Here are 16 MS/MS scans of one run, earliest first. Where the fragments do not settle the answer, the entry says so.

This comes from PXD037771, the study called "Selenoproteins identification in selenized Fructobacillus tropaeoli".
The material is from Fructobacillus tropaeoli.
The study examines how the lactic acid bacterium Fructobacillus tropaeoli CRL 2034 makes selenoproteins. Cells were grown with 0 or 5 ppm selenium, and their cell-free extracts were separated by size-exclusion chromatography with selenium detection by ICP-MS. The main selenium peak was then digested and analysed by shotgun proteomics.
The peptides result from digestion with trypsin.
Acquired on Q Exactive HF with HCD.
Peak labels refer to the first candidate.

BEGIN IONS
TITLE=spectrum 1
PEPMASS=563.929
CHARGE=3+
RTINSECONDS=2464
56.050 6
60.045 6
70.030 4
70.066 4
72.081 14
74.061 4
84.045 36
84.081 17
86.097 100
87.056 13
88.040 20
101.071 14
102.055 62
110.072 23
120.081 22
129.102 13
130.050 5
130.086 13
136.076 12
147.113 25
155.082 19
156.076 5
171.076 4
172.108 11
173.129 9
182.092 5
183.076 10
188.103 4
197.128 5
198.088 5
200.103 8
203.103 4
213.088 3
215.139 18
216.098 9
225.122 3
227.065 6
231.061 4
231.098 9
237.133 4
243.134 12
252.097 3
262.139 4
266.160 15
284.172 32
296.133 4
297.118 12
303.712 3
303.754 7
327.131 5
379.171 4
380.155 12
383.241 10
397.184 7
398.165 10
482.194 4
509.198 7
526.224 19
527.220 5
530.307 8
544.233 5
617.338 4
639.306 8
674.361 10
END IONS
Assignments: 147.113 [y1] | 74.061 [y1^2] | 284.172 [y2] | 383.241 [y3] | 530.307 [y4] | 617.338 [y5] | 674.361 [y6] | 200.103 [b2] | 544.233 [b5] | 129.102 [y1-H2O] | 130.086 [y1-NH3] | 266.160 [y2-H2O] | 182.092 [b2-H2O] | 183.076 [b2-NH3] | 296.133 [b3-H2O] | 297.118 [b3-NH3] | 397.184 [b4-H2O] | 398.165 [b4-NH3] | 526.224 [b5-H2O] | 639.306 [b6-H2O] | 101.071 [a1] | 172.108 [a2] | 188.103 [internal NT-CO] | 198.088 [internal NT-H2O] | 203.103 [internal TE-CO] | 213.088 [internal TE-H2O] | 215.139 [internal EL-CO] | 216.098 [internal NT] | 225.122 [internal EL-H2O] | 231.061 [internal DD] | 231.098 [internal TE] | 237.133 [internal VH] | 243.134 [internal EL] | 60.045 [immonium S] | 72.081 [immonium V] | 84.045 [immonium E-H2O] | 84.081 [immonium K-NH3] | 86.097 [immonium L/I] | 87.056 [immonium N] | 88.040 [immonium D] | 102.055 [immonium E] | 110.072 [immonium H] | 120.081 [immonium F]
Suggested sequence: QANTELEDDGSFVHK
Estimated confidence: 99%
Alternative assignments: none
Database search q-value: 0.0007
Observed mass: 1688.765 Da
Specificity: one end was not made by the enzyme

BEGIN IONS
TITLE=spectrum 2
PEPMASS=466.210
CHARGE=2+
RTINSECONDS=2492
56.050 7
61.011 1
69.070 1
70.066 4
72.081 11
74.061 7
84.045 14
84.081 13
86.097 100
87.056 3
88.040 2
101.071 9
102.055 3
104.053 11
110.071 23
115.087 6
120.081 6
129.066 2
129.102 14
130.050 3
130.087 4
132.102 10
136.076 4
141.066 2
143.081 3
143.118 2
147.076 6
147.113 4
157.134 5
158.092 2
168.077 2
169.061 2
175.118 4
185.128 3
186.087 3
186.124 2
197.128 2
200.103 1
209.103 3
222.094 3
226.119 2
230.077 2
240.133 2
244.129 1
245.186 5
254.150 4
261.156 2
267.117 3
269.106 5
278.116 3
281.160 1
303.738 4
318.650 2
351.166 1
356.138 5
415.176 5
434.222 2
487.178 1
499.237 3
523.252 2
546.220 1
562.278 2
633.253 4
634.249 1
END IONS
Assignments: 147.076 [y1] | 278.116 [y2] | 415.176 [y3] | 546.220 [y4] | 633.253 [y5] | 186.087 [b2] | 129.066 [y1-H2O] | 130.050 [y1-NH3] | 168.077 [b2-H2O] | 169.061 [b2-NH3] | 281.160 [b3-H2O] | 499.237 [b5-H2O] | 318.650 [b6-H2O^2] | 101.071 [a1] | 158.092 [a2] | 269.106 [internal MH] | 356.138 [internal SMH] | 487.178 [internal SMHM] | 84.045 [immonium Q-NH3] | 86.097 [immonium L/I] | 104.053 [immonium M] | 110.071 [immonium H]
Suggested sequence: QGISMHMQ
Estimated confidence: 90%
Alternative assignments: none
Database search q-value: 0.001
Observed mass: 930.405 Da
Specificity: one end was not made by the enzyme

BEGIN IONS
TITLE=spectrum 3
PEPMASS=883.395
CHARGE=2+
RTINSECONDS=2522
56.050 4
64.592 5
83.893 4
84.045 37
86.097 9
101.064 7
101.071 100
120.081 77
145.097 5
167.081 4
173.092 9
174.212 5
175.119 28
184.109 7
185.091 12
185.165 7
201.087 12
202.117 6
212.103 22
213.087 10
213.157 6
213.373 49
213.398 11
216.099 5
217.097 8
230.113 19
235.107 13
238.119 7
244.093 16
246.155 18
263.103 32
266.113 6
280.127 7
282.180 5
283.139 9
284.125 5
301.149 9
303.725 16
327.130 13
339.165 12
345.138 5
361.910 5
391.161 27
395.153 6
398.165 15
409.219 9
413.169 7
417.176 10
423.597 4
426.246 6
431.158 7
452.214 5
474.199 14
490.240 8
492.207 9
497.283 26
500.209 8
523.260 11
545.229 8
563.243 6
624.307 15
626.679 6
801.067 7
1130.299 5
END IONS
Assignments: 175.119 [y1] | 246.155 [y2] | 409.219 [y3] | 523.260 [y4] | 624.307 [y5] | 263.103 [b2] | 391.161 [b3] | 492.207 [b4] | 563.243 [b5] | 474.199 [b4-H2O] | 545.229 [b5-H2O] | 235.107 [a2] | 283.139 [internal QTA-H2O] | 301.149 [internal QTA] | 327.130 [internal DQT-H2O] | 345.138 [internal DQT] | 84.045 [immonium E-H2O] | 101.071 [immonium Q] | 120.081 [immonium F]
Suggested sequence: FDQTAEASYQTNYAR with an M+1 precursor
Estimated confidence: 99%
Alternative assignments: none
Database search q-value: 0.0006
Observed mass: 1764.775 Da (M+1 peak)

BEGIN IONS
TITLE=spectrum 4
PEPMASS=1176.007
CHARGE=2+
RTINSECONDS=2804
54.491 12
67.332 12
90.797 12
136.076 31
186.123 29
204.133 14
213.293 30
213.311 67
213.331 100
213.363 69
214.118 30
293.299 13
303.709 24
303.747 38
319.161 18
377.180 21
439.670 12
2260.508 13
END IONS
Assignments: 204.133 [y2] | 319.161 [y3] | 214.118 [b2] | 377.180 [b3] | 186.123 [a2] | 136.076 [immonium Y]
Suggested sequence: NVYYDQNGDMQYGQQNIDGK with an M+1 precursor
Estimated confidence: 60%
Alternative assignments: none
Observed mass: 2349.999 Da (M+1 peak)

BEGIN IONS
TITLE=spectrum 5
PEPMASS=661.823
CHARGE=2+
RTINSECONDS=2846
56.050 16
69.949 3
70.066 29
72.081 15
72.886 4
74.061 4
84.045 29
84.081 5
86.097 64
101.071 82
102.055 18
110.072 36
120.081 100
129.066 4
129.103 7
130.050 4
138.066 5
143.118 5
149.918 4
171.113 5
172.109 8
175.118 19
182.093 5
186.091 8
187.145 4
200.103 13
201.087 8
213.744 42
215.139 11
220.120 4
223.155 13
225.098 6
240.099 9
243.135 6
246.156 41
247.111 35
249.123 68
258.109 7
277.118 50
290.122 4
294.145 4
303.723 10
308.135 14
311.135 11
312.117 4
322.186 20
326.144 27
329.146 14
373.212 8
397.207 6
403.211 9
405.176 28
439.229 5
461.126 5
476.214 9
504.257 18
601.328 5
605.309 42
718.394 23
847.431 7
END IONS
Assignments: 247.111 [y2] | 403.211 [y3] | 504.257 [y4] | 605.309 [y5] | 718.394 [y6] | 847.431 [y7] | 277.118 [b2] | 405.176 [b3] | 476.214 [b4] | 249.123 [a2] | 172.109 [internal QA-CO] | 187.145 [internal IT-CO] | 200.103 [internal QA] | 201.087 [internal AE] | 215.139 [internal IT] | 240.099 [internal EQ-H2O] | 243.135 [internal EI] | 258.109 [internal EQ] | 311.135 [internal EQA-H2O] | 329.146 [internal EQA] | 70.066 [immonium P] | 74.061 [immonium T] | 84.045 [immonium E-H2O] | 86.097 [immonium L/I] | 101.071 [immonium Q] | 102.055 [immonium E] | 120.081 [immonium F]
Suggested sequence: FEQAEITTRPM
Estimated confidence: 99%
Alternative assignments: none
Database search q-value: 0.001
Observed mass: 1321.631 Da
Specificity: one end was not made by the enzyme

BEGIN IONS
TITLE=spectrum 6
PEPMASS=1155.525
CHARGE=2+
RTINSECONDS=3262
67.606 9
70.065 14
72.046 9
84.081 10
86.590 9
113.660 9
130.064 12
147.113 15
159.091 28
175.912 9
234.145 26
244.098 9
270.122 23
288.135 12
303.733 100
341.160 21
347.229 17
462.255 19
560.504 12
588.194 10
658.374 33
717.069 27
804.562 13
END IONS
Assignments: 147.113 [y1] | 234.145 [y2] | 347.229 [y3] | 462.255 [y4] | 658.374 [y6] | 288.135 [b2] | 270.122 [b2-H2O] | 341.160 [b3-H2O] | 70.065 [immonium P] | 84.081 [immonium K-NH3] | 159.091 [immonium W]
Suggested sequence: WTAADNFSGATDENGNPVDLSK with an M+1 precursor
Estimated confidence: 85%
Alternative assignments: none
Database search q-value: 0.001
Observed mass: 2309.035 Da (M+1 peak)

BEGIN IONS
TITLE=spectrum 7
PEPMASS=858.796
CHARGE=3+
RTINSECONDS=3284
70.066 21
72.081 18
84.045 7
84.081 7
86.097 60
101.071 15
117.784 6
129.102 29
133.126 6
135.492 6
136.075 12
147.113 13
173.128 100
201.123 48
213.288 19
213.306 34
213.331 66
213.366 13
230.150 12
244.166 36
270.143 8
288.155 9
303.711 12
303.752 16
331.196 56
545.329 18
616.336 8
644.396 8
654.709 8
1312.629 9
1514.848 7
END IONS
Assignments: 147.113 [y1] | 244.166 [y2] | 331.196 [y3] | 545.329 [y5] | 644.396 [y6] | 201.123 [b2] | 288.155 [b3] | 129.102 [y1-H2O] | 270.143 [b3-H2O] | 173.128 [a2] | 230.150 [internal TK] | 70.066 [immonium P] | 72.081 [immonium V] | 84.045 [immonium Q-NH3] | 84.081 [immonium K-NH3] | 86.097 [immonium L/I] | 101.071 [immonium Q]
Suggested sequence: TVSLTKPSGVDSLSDQSVQVTISPK with an M+1 precursor
Estimated confidence: 90%
Alternative assignments: none
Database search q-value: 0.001
Observed mass: 2573.366 Da (M+1 peak)

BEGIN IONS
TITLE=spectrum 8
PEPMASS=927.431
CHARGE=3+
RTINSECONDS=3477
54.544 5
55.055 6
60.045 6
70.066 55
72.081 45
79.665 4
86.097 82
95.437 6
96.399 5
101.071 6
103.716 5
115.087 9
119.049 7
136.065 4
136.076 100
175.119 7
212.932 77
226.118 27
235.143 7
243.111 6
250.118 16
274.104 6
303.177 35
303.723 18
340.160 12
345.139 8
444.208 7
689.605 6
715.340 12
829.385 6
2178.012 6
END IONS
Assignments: 175.119 [y1] | 303.177 [y2] | 715.340 [y6] | 829.385 [y7] | 345.139 [b4] | 444.208 [b5] | 226.118 [internal PQ] | 243.111 [internal QN] | 274.104 [internal SGE] | 340.160 [internal PQN] | 60.045 [immonium S] | 70.066 [immonium P] | 72.081 [immonium V] | 86.097 [immonium L/I] | 101.071 [immonium Q] | 136.076 [immonium Y]
Suggested sequence: ASGEVTFDEEPTSLYVPQNPAEDQR with an M+1 precursor
Estimated confidence: 90%
Alternative assignments: none
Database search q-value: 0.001
Observed mass: 2779.271 Da (M+1 peak)

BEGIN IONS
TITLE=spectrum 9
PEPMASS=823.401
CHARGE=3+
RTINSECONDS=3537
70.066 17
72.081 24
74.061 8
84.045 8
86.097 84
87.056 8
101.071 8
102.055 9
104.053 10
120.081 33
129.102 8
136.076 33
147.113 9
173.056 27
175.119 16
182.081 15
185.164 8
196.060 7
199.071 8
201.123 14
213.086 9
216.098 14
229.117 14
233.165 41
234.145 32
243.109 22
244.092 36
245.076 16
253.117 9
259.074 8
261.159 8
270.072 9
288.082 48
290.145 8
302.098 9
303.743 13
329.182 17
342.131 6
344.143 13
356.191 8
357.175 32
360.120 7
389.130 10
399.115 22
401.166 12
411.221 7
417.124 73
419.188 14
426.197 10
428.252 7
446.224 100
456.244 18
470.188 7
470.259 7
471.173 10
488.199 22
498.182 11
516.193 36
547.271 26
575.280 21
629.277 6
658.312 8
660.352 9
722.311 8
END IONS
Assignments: 175.119 [y1] | 290.145 [y2] | 419.188 [y3] | 575.280 [y5] | 722.311 [y6] | 173.056 [b2] | 244.092 [b3] | 357.175 [b4] | 456.244 [b5] | 658.312 [y6-CH4SO] | 216.098 [a3] | 329.182 [a4] | 428.252 [a5] | 344.143 [internal VED] | 356.191 [internal INQ] | 401.166 [internal GVED] | 72.081 [immonium V] | 74.061 [immonium T] | 84.045 [immonium E-H2O] | 86.097 [immonium L/I] | 87.056 [immonium N] | 101.071 [immonium Q] | 102.055 [immonium E] | 104.053 [immonium M] | 136.076 [immonium Y]
Suggested sequence: N[Deamidated]GALVSINQGQTTNYAIM[Oxidation]GVEDR
Estimated confidence: 70%
Alternative assignments: none
Observed mass: 2467.181 Da

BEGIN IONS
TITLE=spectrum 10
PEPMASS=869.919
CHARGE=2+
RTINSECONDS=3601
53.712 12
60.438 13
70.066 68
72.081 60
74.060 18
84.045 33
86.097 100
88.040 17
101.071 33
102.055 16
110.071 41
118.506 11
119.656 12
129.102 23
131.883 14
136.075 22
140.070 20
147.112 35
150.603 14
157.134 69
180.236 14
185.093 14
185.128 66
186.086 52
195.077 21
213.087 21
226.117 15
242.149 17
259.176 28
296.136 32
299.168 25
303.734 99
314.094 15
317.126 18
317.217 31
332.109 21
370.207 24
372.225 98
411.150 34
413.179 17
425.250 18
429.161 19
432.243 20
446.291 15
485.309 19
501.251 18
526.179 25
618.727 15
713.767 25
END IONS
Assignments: 147.112 [y1] | 317.217 [y3] | 432.243 [y4] | 185.128 [b2] | 242.149 [b3] | 370.207 [b4] | 501.251 [b5] | 129.102 [y1-H2O] | 157.134 [a2] | 299.168 [internal LGQ] | 317.126 [internal GQM] | 72.081 [immonium V] | 74.060 [immonium T] | 84.045 [immonium E-H2O] | 86.097 [immonium L/I] | 88.040 [immonium D] | 101.071 [immonium Q] | 102.055 [immonium E]
Suggested sequence: ALGQMVSGFEDTADGIK
Estimated confidence: 80%
Alternative assignments: none
Observed mass: 1737.823 Da

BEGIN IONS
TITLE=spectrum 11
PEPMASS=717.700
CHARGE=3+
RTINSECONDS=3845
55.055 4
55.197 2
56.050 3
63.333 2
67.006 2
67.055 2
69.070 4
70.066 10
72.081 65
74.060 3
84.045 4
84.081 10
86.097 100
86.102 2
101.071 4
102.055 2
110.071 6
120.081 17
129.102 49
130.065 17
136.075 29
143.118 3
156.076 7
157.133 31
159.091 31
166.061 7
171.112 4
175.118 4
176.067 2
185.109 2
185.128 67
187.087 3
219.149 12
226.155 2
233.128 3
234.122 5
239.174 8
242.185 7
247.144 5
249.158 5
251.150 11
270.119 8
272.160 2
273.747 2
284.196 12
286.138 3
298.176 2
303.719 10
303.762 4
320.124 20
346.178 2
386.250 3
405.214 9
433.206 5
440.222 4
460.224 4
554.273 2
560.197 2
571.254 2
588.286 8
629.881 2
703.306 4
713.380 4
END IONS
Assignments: 175.118 [y1] | 346.178 [y3] | 460.224 [y4] | 588.286 [y5] | 703.306 [y6] | 185.128 [b2] | 284.196 [b3] | 571.254 [y5-NH3] | 157.133 [a2] | 143.118 [internal AV-CO] | 171.112 [internal AV] | 219.149 [internal VF-CO] | 226.155 [internal KP] | 242.185 [internal LK] | 247.144 [internal VF] | 286.138 [internal GDL] | 320.124 [internal FGD] | 433.206 [internal FGDL] | 70.066 [immonium P] | 72.081 [immonium V] | 84.045 [immonium Q-NH3] | 84.081 [immonium K-NH3] | 86.097 [immonium L/I] | 101.071 [immonium Q] | 120.081 [immonium F] | 136.075 [immonium Y] | 159.091 [immonium W]
Suggested sequence: IAVFGDLKPYGWVDQNGNR with an M+2 precursor
Estimated confidence: 70%
Alternative assignments: none
Observed mass: 2150.078 Da (M+2 peak)

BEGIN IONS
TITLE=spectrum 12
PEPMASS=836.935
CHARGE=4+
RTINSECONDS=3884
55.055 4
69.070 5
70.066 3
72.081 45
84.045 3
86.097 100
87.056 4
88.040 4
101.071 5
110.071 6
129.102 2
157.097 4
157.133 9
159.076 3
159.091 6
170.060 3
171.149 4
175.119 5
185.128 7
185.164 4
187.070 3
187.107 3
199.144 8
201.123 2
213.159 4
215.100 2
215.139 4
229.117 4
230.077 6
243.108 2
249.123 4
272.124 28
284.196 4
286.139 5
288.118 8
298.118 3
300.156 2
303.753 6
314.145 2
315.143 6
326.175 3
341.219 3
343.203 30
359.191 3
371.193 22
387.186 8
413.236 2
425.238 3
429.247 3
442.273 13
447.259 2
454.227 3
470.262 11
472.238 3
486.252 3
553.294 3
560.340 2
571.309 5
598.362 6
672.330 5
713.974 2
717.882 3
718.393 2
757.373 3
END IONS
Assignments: 175.119 [y1] | 343.203 [y3] | 442.273 [y4] | 598.362 [y6] | 717.882 [y14^2] | 157.097 [b2] | 272.124 [b3] | 371.193 [b4] | 470.262 [b5] | 571.309 [b6] | 757.373 [b8] | 553.294 [b6-H2O] | 129.102 [a2] | 157.133 [internal LA-CO] | 159.076 [internal TG] | 171.149 [internal VV-CO] | 185.128 [internal LA] | 185.164 [internal VL-CO] | 187.070 [internal GE] | 187.107 [internal DV-CO] | 199.144 [internal VV] | 201.123 [internal VT] | 213.159 [internal VL] | 215.100 [internal DV] | 229.117 [internal EV] | 230.077 [internal DN] | 243.108 [internal NQ] | 284.196 [internal VLA] | 286.139 [internal GEV] | 288.118 [internal TGE] | 300.156 [internal AID] | 314.145 [internal NQA] | 341.219 [internal AVIG] | 387.186 [internal VTGE] | 413.236 [internal EVLA] | 70.066 [immonium P] | 72.081 [immonium V] | 84.045 [immonium E-H2O] | 86.097 [immonium L/I] | 87.056 [immonium N] | 88.040 [immonium D] | 101.071 [immonium Q] | 110.071 [immonium H]
Suggested sequence: VGDVVTGEVLAIDNDNQAVIGLHTGEEGVVPAR with an M+1 precursor
Estimated confidence: 90%
Alternative assignments: none
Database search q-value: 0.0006
Observed mass: 3343.711 Da (M+1 peak)

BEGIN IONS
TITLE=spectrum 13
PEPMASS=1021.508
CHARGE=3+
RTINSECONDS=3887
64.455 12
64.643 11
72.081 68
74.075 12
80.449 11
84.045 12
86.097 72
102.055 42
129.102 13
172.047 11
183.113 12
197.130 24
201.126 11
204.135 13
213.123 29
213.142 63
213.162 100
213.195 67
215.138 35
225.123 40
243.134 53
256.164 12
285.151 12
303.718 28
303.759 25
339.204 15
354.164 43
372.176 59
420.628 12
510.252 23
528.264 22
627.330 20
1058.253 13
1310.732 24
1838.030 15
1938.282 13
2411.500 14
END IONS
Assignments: 204.135 [y2] | 243.134 [b2] | 372.176 [b3] | 528.264 [b5] | 627.330 [b6] | 129.102 [y1-H2O] | 225.123 [b2-H2O] | 354.164 [b3-H2O] | 510.252 [b5-H2O] | 102.055 [a1] | 215.138 [a2] | 197.130 [internal VP] | 256.164 [internal VGV] | 72.081 [immonium V] | 84.045 [immonium E-H2O] | 86.097 [immonium L/I]
Suggested sequence: ELEVGVIGNDDILVSEIGAHQVPDQGGDGK with an M+2 precursor
Estimated confidence: 40%
Alternative assignments: ELEVGVIGN[Deamidated]DDILVSEIGAHQVPDQGGDGK with an M+1 precursor, probability 10%
Observed mass: 3061.502 Da (M+2 peak)

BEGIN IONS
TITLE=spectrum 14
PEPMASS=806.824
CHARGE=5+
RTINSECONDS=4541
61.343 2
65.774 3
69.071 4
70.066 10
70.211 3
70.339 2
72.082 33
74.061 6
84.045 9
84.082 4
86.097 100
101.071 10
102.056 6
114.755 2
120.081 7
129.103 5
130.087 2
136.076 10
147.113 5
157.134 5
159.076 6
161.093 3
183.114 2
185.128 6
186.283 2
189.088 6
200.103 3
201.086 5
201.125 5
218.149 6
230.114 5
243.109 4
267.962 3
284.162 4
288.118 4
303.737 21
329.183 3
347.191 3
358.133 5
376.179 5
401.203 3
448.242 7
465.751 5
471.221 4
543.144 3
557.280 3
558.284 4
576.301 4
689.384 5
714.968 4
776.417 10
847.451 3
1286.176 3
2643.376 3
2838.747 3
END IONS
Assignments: 147.113 [y1] | 74.061 [y1^2] | 218.149 [y2] | 347.191 [y3] | 448.242 [y4] | 576.301 [y5] | 689.384 [y6] | 776.417 [y7] | 847.451 [y8] | 189.088 [b2] | 558.284 [b6] | 129.103 [y1-H2O] | 130.087 [y1-NH3] | 201.125 [y2-NH3] | 329.183 [y3-H2O] | 284.162 [b3-H2O] | 161.093 [a2] | 157.134 [internal LA-CO] | 159.076 [internal TG] | 185.128 [internal LA] | 200.103 [internal QA] | 201.086 [internal AE] | 230.114 [internal TQ] | 243.109 [internal NQ] | 288.118 [internal SAE] | 401.203 [internal LSAE] | 471.221 [internal INQD] | 72.082 [immonium V] | 84.045 [immonium E-H2O] | 84.082 [immonium K-NH3] | 86.097 [immonium L/I] | 101.071 [immonium Q] | 102.056 [immonium E]
Suggested sequence: TSINAATSLAAVTQAQQTGAQAINQDILSAEIASLQTEAK with an M+2 precursor
Estimated confidence: 85%
Alternative assignments: none
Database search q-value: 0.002
Observed mass: 4029.084 Da (M+2 peak)

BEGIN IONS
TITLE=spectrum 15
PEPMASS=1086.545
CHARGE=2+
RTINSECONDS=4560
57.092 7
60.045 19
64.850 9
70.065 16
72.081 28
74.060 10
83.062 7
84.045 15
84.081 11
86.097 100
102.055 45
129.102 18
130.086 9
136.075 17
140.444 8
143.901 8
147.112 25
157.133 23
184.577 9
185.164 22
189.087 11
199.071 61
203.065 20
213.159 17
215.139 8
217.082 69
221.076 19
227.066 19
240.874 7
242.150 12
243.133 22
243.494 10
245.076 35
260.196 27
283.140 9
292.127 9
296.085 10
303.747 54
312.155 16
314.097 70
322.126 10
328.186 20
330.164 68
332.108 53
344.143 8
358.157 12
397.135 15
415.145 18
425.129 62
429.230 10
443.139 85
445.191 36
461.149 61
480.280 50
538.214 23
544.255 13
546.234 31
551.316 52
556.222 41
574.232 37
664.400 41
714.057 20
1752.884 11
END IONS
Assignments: 147.112 [y1] | 260.196 [y2] | 480.280 [y4] | 551.316 [y5] | 664.400 [y6] | 245.076 [b2] | 332.108 [b3] | 461.149 [b4] | 574.232 [b5] | 129.102 [y1-H2O] | 130.086 [y1-NH3] | 227.066 [b2-H2O] | 314.097 [b3-H2O] | 443.139 [b4-H2O] | 556.222 [b5-H2O] | 102.055 [a1] | 217.082 [a2] | 546.234 [a5] | 185.164 [internal LV-CO] | 203.065 [internal DS] | 213.159 [internal LV] | 215.139 [internal EL-CO] | 242.150 [internal IAG] | 243.133 [internal EL] | 292.127 [internal AGY] | 312.155 [internal SEL-H2O] | 328.186 [internal LVD] | 330.164 [internal SEL] | 429.230 [internal SELV] | 445.191 [internal DSEL] | 60.045 [immonium S] | 72.081 [immonium V] | 84.045 [immonium E-H2O] | 84.081 [immonium K-NH3] | 86.097 [immonium L/I] | 136.075 [immonium Y]
Suggested sequence: EDSELVDSAADYLVIAGYIK with an M+1 precursor
Estimated confidence: 90%
Alternative assignments: none
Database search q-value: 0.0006
Observed mass: 2171.075 Da (M+1 peak)

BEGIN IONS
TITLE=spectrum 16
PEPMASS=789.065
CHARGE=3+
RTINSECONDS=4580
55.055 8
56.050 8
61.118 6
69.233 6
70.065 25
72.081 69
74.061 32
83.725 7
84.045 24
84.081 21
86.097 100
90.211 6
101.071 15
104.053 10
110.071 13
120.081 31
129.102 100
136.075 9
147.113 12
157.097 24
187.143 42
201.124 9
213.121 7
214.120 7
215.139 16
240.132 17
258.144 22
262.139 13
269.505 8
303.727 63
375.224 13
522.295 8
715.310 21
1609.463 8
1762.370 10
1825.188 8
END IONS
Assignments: 147.113 [y1] | 74.061 [y1^2] | 262.139 [y2] | 375.224 [y3] | 522.295 [y4] | 157.097 [b2] | 258.144 [b3] | 240.132 [b3-H2O] | 129.102 [a2] | 187.143 [internal TI-CO] | 201.124 [internal VT] | 215.139 [internal TI] | 72.081 [immonium V] | 84.045 [immonium E-H2O] | 84.081 [immonium K-NH3] | 86.097 [immonium L/I] | 101.071 [immonium Q] | 104.053 [immonium M] | 110.071 [immonium H] | 120.081 [immonium F]
Suggested sequence: GVTIEEIHDITQMDLFFLDK with an M+1 precursor
Estimated confidence: 90%
Alternative assignments: none
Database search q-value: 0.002
Observed mass: 2364.173 Da (M+1 peak)